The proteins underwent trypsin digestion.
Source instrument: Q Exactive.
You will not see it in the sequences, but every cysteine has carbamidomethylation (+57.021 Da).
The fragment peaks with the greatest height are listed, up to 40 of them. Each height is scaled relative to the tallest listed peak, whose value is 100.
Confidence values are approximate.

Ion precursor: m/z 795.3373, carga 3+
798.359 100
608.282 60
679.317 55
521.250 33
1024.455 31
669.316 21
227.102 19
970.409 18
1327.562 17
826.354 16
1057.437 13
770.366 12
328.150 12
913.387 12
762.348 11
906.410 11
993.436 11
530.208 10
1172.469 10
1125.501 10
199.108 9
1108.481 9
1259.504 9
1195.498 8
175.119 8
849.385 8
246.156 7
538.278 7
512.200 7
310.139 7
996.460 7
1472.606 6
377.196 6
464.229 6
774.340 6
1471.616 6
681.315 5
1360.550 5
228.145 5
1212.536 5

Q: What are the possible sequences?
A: ARFYMEPETSDSGSM(ox)ASGSMAR (99%)

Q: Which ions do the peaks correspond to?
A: 175.119 = y1, 199.108 = EP-28 internal, 227.102 = EP internal, 228.145 = b2, 246.156 = y2, 310.139 = PET-18 internal, 328.150 = PET internal, 377.196 = y3, 464.229 = y4, 521.250 = y5, 530.208 = PETSD internal, 538.278 = b4, 608.282 = y6, 669.316 = b5, 679.317 = y7, 770.366 = a6, 798.359 = b6, 826.354 = y8, 849.385 = y9-64, 906.410 = y10-64, 913.387 = y9, 970.409 = y10, 993.436 = y11-64, 996.460 = a8, 1024.455 = b8, 1057.437 = y11, 1108.481 = b9-17, 1125.501 = b9, 1172.469 = y12, 1195.498 = y13-64, 1212.536 = b10, 1259.504 = y13, 1327.562 = b11, 1360.550 = y14, 1471.616 = b13

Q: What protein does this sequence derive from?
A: Protein argonaute 1 (AGO1, O04379), residues 992 to 1013 (not unique: other genes encoding it, 2).

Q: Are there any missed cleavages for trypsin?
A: The chain stayed uncut after R2, which makes 1.